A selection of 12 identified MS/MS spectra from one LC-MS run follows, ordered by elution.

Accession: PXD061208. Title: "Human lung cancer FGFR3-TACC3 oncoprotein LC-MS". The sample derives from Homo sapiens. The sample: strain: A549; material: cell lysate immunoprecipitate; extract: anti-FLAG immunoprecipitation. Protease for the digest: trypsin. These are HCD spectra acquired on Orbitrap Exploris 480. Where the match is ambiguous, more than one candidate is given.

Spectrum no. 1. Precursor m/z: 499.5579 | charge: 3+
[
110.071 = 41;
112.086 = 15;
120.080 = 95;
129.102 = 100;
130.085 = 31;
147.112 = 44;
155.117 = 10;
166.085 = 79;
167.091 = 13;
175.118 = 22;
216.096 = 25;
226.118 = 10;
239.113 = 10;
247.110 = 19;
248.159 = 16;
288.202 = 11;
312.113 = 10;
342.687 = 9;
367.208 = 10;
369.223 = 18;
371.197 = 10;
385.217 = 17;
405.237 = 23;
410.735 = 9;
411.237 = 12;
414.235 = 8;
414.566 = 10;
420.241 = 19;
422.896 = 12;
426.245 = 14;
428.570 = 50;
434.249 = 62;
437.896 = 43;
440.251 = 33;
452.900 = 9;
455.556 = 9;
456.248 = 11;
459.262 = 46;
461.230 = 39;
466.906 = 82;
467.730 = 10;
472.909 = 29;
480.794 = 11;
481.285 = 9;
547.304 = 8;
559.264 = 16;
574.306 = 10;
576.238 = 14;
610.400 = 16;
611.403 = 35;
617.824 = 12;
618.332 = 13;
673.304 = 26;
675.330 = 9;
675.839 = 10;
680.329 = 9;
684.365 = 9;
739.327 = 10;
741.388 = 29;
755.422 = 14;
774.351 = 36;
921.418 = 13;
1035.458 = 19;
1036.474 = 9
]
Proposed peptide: VM[+15.9949]SQNFTNC[+71.0371]HTK
Match probability: 90%
Alternatives: none close
Observed mass: 1495.652 Da
Identified fragments: 129.102 (y1-H2O), 120.080 (imm(F)), 147.112 (y1), 110.071 (imm(H)), 774.351 (y6), 130.085 (y1-NH3), 673.304 (y5), 247.110 (b2), 1035.458 (y8), 385.217 (y3), 248.159 (y2), 559.264 (y4), 576.238 (b5), 921.418 (y7), 367.208 (y3-H2O)

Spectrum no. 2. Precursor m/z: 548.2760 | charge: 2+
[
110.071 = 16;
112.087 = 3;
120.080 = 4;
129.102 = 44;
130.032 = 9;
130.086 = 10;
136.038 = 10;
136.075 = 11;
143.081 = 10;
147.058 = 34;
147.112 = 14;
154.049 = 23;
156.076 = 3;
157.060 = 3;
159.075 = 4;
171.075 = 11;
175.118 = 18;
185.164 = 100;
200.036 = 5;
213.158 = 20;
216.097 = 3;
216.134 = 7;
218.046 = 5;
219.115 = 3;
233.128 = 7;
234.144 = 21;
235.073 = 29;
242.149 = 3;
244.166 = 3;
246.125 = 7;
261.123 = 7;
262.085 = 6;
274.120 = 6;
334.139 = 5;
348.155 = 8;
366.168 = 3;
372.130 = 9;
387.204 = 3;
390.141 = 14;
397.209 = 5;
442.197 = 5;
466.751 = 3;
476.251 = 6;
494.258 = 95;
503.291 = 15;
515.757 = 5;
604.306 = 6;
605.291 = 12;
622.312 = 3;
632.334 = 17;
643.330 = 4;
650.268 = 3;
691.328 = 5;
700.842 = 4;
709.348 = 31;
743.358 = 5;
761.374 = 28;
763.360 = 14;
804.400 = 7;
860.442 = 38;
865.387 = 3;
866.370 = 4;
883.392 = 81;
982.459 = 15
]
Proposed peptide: IVC[+71.0371]SQPYSK
Match probability: 90%
Alternatives: none close
Observed mass: 1094.537 Da
Identified fragments: 185.164 (a2), 494.258 (y4), 883.392 (y7), 129.102 (y1-H2O), 709.348 (y6), 234.144 (y2), 213.158 (b2), 982.459 (y8), 147.112 (y1), 390.141 (internal C[+71.0371]SQ), 605.291 (y5-NH3), 136.075 (imm(Y)), 130.086 (y1-NH3), 372.130 (internal C[+71.0371]SQ-H2O), 348.155 (internal PYS), 246.125 (internal VC[+71.0371]-CO), 233.128 (internal PY-CO), 261.123 (internal PY), 216.134 (y2-H2O), 476.251 (y4-H2O), 262.085 (internal C[+71.0371]S), 274.120 (internal VC[+71.0371]), 604.306 (y5-H2O), 397.209 (y3), 442.197 (y7++), 866.370 (y7-NH3), 865.387 (y7-H2O), 622.312 (y5), 216.097 (internal SQ), 387.204 (b3)
Likely interfering peptide: SM(ox)VEEGTGLR, 2+, precursor 547.76. Ions: 175.118 (y1), 235.073 (b2), 334.139 (b3), 503.291 (y5), 632.334 (y6), 761.374 (y7), 860.442 (y8)

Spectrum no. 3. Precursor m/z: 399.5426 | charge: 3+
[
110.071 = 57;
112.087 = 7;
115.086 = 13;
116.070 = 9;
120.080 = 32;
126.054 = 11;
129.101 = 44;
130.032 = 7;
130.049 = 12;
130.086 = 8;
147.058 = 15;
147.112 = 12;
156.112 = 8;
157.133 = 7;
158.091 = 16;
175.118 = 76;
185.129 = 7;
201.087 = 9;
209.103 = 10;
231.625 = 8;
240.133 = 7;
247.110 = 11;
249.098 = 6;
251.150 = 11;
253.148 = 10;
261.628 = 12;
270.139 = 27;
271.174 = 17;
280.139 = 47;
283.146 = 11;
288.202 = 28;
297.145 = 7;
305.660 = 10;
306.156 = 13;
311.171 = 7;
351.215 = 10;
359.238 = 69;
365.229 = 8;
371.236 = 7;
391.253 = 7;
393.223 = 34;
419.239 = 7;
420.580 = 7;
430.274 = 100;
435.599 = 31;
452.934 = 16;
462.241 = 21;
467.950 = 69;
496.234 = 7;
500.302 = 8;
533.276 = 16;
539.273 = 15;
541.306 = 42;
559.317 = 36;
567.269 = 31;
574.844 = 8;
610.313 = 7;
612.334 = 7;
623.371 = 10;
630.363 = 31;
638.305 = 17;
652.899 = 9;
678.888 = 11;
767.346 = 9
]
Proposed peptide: AAHLC[+71.0371]AEAALR
Match probability: 90%
Alternatives: none close
Observed mass: 1195.606 Da
Identified fragments: 430.274 (y4), 175.118 (y1), 359.238 (y3), 110.071 (imm(H)), 280.139 (b3), 541.306 (y5-H2O), 559.317 (y5), 393.223 (b4), 567.269 (b5), 288.202 (y2), 271.174 (y2-NH3), 638.305 (b6), 158.091 (y1-NH3), 539.273 (a5), 115.086 (a2), 251.150 (internal HL), 209.103 (internal AH), 767.346 (b7), 201.087 (internal AE), 365.229 (a4), 112.087 (imm(R-NH3)), 157.133 (internal AL-CO), 610.313 (a6), 185.129 (internal AL), 496.234 (internal AHLC[+71.0371])

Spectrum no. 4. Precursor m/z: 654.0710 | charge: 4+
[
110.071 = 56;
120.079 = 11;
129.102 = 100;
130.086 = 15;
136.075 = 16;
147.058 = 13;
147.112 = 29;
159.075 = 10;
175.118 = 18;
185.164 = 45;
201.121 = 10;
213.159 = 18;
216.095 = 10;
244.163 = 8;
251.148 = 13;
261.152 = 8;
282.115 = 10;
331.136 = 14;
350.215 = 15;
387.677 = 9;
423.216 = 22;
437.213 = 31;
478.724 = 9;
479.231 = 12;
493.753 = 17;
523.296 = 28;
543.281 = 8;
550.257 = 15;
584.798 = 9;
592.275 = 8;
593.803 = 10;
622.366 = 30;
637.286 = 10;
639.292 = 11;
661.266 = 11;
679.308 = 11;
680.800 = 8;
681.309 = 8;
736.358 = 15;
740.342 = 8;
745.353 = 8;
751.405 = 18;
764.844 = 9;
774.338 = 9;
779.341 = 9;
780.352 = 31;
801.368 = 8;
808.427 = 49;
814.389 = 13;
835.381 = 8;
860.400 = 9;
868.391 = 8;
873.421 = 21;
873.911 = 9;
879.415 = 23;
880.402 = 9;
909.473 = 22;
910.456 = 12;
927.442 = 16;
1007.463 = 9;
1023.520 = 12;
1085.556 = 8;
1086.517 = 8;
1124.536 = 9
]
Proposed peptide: VLHEAEGHIVTC[+71.0371]ETNTGEVYRGK
Match probability: 90%
Alternatives: none close
Observed mass: 2612.255 Da
Identified fragments: 129.102 (y1-H2O), 110.071 (imm(H)), 808.427 (y7), 185.164 (a2), 437.213 (b8++), 622.366 (y5), 147.112 (y1), 523.296 (y4), 909.473 (y8), 873.421 (b8), 751.405 (y6), 213.159 (b2), 493.753 (b9++), 136.075 (imm(Y)), 130.086 (y1-NH3), 736.358 (b7), 350.215 (b3), 251.148 (internal LH), 814.389 (y14++), 1023.520 (y9), 593.803 (b11++), 201.121 (internal VT), 159.075 (internal TG), 216.095 (internal TN), 584.798 (b11-H2O++), 764.844 (y13++), 745.353 (b13++), 1085.556 (b10), 543.281 (b10++)

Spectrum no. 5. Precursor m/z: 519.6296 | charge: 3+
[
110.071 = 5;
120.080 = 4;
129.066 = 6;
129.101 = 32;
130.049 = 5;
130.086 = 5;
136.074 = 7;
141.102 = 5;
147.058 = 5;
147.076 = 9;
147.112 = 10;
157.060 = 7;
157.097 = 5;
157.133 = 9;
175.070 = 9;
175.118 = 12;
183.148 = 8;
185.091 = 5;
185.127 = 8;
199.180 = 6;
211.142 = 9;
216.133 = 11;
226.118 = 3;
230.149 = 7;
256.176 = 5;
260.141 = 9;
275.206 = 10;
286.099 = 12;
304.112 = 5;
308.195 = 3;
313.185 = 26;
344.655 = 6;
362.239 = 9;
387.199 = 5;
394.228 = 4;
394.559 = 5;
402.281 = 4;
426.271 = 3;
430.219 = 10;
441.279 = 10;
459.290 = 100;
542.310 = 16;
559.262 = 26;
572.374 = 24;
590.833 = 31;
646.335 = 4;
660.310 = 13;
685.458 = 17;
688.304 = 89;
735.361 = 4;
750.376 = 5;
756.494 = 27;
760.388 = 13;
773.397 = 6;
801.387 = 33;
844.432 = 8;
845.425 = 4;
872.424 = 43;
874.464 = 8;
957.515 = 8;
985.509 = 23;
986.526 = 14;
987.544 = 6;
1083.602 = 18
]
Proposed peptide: RVC[+71.0371]EEIAIIPSKK
Match probability: 90%
Alternatives: none close
Observed mass: 1555.867 Da
Identified fragments: 459.290 (y4), 688.304 (b5), 872.424 (b7), 801.387 (b6), 129.101 (y1-H2O), 756.494 (y7), 559.262 (b4), 313.185 (internal PSK), 572.374 (y5), 985.509 (b8), 685.458 (y6), 660.310 (a5), 216.133 (internal SK), 275.206 (y2), 441.279 (y4-H2O), 147.112 (y1), 430.219 (b3), 157.133 (internal IA-CO), 362.239 (y3), 211.142 (internal IP), 957.515 (a8), 183.148 (internal IP-CO), 185.127 (internal IA), 844.432 (a7), 230.149 (y4++), 344.655 (b5++), 773.397 (a6), 130.086 (y1-NH3), 157.097 (internal PS-CO), 256.176 (b2), 185.091 (internal PS), 120.080 (b2-NH3++), 426.271 (internal IPSK)

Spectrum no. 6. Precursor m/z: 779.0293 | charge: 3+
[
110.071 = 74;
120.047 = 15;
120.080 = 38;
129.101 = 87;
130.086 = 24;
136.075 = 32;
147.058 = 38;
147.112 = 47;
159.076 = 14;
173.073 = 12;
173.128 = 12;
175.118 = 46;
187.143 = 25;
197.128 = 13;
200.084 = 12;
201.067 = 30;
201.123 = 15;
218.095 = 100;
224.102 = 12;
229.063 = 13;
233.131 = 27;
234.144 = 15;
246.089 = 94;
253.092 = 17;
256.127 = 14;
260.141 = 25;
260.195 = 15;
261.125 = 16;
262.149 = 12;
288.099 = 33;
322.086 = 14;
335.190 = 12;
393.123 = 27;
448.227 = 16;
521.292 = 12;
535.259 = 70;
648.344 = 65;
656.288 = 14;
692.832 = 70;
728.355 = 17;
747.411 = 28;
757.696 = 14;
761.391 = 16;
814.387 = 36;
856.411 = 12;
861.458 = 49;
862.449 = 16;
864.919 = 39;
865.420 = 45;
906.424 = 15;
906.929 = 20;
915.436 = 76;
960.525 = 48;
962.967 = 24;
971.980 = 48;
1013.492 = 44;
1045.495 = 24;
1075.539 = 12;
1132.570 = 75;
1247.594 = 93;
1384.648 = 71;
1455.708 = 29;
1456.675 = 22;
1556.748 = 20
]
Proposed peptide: AC[+71.0371]M[+15.9949]LTTATAHDGDVNVISWSR
Match probability: 90%
Alternatives: none close
Observed mass: 2334.066 Da
Identified fragments: 218.095 (a2), 246.089 (b2), 1247.594 (y11), 915.436 (y17++), 1132.570 (y10), 110.071 (imm(H)), 1384.648 (y12), 692.832 (y12++), 535.259 (y4), 648.344 (y5), 861.458 (y7), 960.525 (y8), 971.980 (y18++), 175.118 (y1), 865.420 (y16++ isotope), 1013.492 (y19-CH4SO++), 864.919 (y16++), 814.387 (y15++), 1455.708 (y13), 747.411 (y6), 393.123 (b3), 233.131 (internal M[+15.9949]L-CO), 1045.495 (y19++), 962.967 (y18-H2O++), 906.929 (y17-NH3++), 1556.748 (y14), 253.092 (internal HD), 728.355 (y13++), 448.227 (y3), 261.125 (internal M[+15.9949]L), 201.123 (internal IS), 906.424 (y17-H2O++), 322.086 (internal C[+71.0371]M[+15.9949]), 757.696 (prec-CH4SO+++), 1075.539 (y9), 856.411 (y16-NH3++), 173.128 (internal IS-CO), 262.149 (y2)

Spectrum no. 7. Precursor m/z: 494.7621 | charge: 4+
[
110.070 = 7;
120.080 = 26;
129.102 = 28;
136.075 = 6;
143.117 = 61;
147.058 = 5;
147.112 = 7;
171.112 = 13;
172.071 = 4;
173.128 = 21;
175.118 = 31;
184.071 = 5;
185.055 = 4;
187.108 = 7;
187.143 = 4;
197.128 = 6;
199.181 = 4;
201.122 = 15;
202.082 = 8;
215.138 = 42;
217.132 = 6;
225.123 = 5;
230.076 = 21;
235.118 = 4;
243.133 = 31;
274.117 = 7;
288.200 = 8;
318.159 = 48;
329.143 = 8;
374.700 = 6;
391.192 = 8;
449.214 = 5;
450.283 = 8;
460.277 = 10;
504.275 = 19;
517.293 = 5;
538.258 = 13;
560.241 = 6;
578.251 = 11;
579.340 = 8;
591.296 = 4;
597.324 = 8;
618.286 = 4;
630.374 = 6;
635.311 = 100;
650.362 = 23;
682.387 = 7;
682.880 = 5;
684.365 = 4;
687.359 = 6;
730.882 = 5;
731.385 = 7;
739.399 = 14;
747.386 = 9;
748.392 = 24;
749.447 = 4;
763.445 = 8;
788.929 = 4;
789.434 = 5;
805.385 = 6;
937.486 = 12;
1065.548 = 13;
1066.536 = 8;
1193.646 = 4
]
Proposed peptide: AVNDVNGLKQC[+71.0371]LAEFKR
Match probability: 90%
Alternatives: none close
Observed mass: 1975.019 Da
Identified fragments: 143.117 (a2), 175.118 (y1), 120.080 (imm(F)), 650.362 (y5), 739.399 (y12++), 171.112 (b2), 1065.548 (y8), 937.486 (y7), 763.445 (y6), 450.283 (y3), 597.324 (y9++), 329.143 (internal VND), 682.387 (y11++), 731.385 (y12-NH3++ isotope), 217.132 (y3-NH3++), 789.434 (y13++ isotope), 730.882 (y12-NH3++), 788.929 (y13++), 1193.646 (y9)

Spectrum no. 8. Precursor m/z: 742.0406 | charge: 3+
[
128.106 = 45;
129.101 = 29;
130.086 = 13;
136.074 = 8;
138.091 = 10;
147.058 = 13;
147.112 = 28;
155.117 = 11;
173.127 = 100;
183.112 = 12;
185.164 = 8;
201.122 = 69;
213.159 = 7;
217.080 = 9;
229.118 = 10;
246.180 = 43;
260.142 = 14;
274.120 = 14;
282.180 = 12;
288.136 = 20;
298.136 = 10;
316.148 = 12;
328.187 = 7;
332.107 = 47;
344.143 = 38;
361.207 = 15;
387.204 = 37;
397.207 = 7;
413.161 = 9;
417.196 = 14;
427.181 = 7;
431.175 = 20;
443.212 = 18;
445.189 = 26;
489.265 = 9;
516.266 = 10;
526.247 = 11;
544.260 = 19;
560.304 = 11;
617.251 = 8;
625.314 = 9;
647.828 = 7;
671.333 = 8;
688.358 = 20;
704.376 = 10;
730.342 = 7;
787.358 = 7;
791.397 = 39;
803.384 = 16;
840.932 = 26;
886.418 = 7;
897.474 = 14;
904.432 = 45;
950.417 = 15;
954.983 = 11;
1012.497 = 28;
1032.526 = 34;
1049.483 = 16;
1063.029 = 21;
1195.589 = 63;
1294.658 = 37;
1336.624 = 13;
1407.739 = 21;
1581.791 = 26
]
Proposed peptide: VTDDLVC[+71.0371]LVYKTDQAQDVK
Match probability: 90%
Alternatives: none close
Observed mass: 2223.100 Da
Identified fragments: 173.127 (a2), 201.122 (b2), 1195.589 (y10), 332.107 (internal TDD), 904.432 (y8), 246.180 (y2), 791.397 (y13++), 344.143 (internal DDL), 387.204 (internal LVC[+71.0371]), 1294.658 (y11), 1032.526 (y9), 129.101 (y1-H2O), 1012.497 (y17++), 147.112 (y1), 840.932 (y14++), 445.189 (internal TDDL), 1581.791 (y13), 1063.029 (y18++), 1407.739 (y12), 431.175 (b4), 288.136 (internal C[+71.0371]L), 688.358 (y6), 544.260 (b5), 443.212 (internal DDLV), 803.384 (y7), 361.207 (y3), 260.142 (internal C[+71.0371]L-CO), 897.474 (y15++), 274.120 (internal VC[+71.0371]), 130.086 (y1-NH3), 316.148 (b3), 183.112 (b2-H2O), 560.304 (y5), 954.983 (y16++), 526.247 (b5-H2O), 298.136 (b3-H2O), 229.118 (internal DL), 704.376 (y12++), 516.266 (a5), 489.265 (y4), 625.314 (b6-H2O), 413.161 (b4-H2O), 217.080 (internal TD), 136.074 (imm(Y)), 671.333 (y6-NH3), 185.164 (internal LV-CO), 328.187 (internal DLV), 647.828 (y11++), 886.418 (y8-H2O), 213.159 (internal LV)

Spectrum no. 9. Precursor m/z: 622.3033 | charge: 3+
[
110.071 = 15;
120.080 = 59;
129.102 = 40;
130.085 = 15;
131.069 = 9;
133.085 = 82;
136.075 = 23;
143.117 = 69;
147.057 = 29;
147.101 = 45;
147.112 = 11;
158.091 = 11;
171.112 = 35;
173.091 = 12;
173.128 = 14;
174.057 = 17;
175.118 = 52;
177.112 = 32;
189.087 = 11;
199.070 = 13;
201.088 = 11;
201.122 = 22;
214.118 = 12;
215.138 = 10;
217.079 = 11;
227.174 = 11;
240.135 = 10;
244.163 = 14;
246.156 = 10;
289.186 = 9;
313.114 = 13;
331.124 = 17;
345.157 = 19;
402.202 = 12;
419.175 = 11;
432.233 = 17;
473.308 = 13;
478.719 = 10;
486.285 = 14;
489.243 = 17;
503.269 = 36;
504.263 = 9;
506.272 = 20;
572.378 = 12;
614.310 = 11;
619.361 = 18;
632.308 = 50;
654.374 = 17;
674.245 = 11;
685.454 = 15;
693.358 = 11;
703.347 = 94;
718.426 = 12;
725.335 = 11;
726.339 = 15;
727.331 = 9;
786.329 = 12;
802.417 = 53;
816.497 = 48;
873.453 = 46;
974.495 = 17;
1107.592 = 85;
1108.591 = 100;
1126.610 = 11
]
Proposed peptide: AVC[+71.0371]MLSNTTAVAEAWAR
Match probability: 90%
Alternatives: none close
Observed mass: 1863.888 Da
Identified fragments: 703.347 (y6), 143.117 (a2), 802.417 (y7), 175.118 (y1), 632.308 (y5), 873.453 (y8), 503.269 (y4), 171.112 (b2), 345.157 (b3), 432.233 (y3), 974.495 (y9), 419.175 (internal C[+71.0371]ML), 158.091 (y1-NH3), 246.156 (y2)

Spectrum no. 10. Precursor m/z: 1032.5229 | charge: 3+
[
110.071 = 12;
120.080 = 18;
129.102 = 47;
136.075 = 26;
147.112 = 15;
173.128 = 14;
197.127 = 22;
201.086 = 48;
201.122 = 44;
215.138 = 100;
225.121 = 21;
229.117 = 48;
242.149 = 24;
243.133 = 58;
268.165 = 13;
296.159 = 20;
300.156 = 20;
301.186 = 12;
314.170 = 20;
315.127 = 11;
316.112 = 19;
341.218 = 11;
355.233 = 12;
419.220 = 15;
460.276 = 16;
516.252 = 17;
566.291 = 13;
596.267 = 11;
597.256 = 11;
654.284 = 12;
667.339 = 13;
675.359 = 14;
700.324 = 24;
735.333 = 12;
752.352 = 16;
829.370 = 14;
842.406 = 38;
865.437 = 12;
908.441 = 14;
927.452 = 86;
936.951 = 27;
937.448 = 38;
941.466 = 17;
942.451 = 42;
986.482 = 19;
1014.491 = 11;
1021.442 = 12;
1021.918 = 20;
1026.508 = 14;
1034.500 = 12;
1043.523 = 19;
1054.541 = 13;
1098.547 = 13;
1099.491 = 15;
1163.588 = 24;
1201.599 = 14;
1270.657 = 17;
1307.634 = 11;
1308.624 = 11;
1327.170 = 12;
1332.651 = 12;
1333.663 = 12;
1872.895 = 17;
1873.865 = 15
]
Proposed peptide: ELAENGGVLQLVGPEEKMGLPGSDSQKELA
Match probability: 90%
Alternatives: none close
Calculated mass: 3094.5492 Da
Observed mass: 3094.547 Da
Identified fragments: 215.138 (a2), 243.133 (b2), 937.448 (y18++ isotope), 936.951 (y18++), 1163.588 (y22++), 225.121 (b2-H2O), 314.170 (b3), 296.159 (b3-H2O), 986.482 (y19++), 1872.895 (y18), 516.252 (y10++), 752.352 (b8-H2O), 460.276 (y4), 1026.508 (prec-H2O+++), 675.359 (y6), 908.441 (y17++), 1201.599 (y12), 1098.547 (y21-NH3++), 268.165 (internal GLP), 865.437 (b9-H2O), 355.233 (internal LQL), 1333.663 (y13 isotope), 1332.651 (y13), 1327.170 (y26++), 597.256 (b6-NH3), 596.267 (b6-H2O), 315.127 (internal AEN), 341.218 (internal VLQ)

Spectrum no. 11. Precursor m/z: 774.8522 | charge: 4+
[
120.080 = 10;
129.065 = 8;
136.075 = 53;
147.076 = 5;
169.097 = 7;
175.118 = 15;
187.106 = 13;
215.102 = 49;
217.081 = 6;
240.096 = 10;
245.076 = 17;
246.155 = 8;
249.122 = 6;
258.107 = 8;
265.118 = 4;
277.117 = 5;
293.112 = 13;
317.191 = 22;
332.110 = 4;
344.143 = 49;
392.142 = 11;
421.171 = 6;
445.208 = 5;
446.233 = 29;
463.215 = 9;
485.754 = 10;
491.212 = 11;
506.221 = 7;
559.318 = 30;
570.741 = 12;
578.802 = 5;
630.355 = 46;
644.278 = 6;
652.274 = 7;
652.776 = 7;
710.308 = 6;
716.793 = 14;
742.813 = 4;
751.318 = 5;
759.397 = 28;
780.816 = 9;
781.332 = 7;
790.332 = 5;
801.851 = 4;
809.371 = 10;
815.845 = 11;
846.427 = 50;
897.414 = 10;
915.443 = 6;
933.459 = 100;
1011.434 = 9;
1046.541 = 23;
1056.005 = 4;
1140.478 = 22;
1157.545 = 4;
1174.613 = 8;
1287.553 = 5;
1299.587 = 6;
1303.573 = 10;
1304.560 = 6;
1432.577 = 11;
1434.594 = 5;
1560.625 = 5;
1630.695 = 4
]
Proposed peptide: VDEFPLC[+71.0371]GHMVSDEYEQLSSEALEAAR
Match probability: 90%
Alternatives: none close
Observed mass: 3095.380 Da
Identified fragments: 933.459 (y9), 136.075 (imm(Y)), 846.427 (y8), 344.143 (b3), 215.102 (b2), 630.355 (y6), 559.318 (y5), 446.233 (y4), 759.397 (y7), 1046.541 (y10), 317.191 (y3), 245.076 (internal DE), 175.118 (y1), 293.112 (internal EY), 187.106 (a2), 392.142 (internal DEF), 491.212 (b4), 815.845 (b14++), 240.096 (internal EQ-H2O), 120.080 (imm(F)), 463.215 (a4), 258.107 (internal EQ), 246.155 (y2), 915.443 (y9-H2O), 217.081 (internal SE), 710.308 (internal PLC[+71.0371]GHM), 1299.587 (b11), 249.122 (internal EF-CO), 421.171 (internal YEQ), 578.802 (y11-H2O++), 751.318 (b13++), 277.117 (internal EF), 265.118 (internal EY-CO)

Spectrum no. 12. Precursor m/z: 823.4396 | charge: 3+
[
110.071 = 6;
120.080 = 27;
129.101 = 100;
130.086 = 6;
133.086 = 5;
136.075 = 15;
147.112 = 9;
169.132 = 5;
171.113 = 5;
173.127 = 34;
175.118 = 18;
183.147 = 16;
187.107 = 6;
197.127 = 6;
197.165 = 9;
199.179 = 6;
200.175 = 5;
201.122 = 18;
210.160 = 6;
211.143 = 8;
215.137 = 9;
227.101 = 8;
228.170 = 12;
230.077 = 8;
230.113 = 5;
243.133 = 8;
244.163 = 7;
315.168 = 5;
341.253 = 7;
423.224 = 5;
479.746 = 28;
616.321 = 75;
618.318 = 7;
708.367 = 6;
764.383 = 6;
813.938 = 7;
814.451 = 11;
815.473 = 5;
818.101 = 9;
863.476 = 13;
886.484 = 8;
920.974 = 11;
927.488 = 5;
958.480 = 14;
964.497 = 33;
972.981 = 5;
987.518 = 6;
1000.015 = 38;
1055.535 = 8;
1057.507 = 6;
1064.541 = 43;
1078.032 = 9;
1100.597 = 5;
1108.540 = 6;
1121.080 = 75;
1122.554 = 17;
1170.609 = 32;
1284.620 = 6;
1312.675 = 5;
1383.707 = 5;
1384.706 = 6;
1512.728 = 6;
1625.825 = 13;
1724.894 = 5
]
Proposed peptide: KVIEASDVVLEVLDARDPLGC[+71.0371]R
Match probability: 90%
Alternatives: none close
Observed mass: 2467.297 Da
Identified fragments: 616.321 (y5), 1121.080 (y20++), 1064.541 (y19++), 1000.015 (y18++), 964.497 (y17++), 1170.609 (y21++), 479.746 (y8++), 175.118 (y1), 958.480 (y8), 863.476 (y15++), 228.170 (b2), 920.974 (y16++), 215.137 (internal IE-CO), 211.143 (b2-NH3), 1055.535 (y19-H2O++), 243.133 (internal IE), 341.253 (b3), 813.938 (y14++), 210.160 (b2-H2O), 171.113 (internal LG), 200.175 (a2)